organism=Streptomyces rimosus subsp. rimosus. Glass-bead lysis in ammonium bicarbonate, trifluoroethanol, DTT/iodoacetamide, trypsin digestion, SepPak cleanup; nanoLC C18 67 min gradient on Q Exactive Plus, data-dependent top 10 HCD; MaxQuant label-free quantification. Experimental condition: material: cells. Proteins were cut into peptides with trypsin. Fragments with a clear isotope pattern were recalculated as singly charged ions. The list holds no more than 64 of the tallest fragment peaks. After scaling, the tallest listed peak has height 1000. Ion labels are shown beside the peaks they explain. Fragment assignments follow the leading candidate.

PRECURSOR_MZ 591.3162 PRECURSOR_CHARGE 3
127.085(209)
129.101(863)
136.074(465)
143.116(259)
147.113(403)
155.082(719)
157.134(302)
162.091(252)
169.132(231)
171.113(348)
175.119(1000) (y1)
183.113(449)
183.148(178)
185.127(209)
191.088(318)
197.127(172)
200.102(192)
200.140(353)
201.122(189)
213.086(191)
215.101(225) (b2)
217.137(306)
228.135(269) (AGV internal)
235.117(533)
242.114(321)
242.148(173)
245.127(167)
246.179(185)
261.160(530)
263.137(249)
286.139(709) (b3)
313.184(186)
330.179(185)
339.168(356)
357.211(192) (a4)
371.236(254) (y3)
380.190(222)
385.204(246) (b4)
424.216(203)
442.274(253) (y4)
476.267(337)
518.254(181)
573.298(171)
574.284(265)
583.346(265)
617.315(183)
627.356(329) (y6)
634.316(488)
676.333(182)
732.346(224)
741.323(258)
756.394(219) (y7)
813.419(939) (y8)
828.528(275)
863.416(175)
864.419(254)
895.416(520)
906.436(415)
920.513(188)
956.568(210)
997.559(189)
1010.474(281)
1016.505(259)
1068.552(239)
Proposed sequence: VDAVVFTAGVGENAAPVR (99%)
Precursor error: +0.2 ppm | Backbone bonds with an ion: 9 of 17 | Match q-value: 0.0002 | Protein: Acetate kinase (ackA, A0ABY3Z043) | Order taken from the database: V1-D2, V5-V10, N13-A14, P16-V17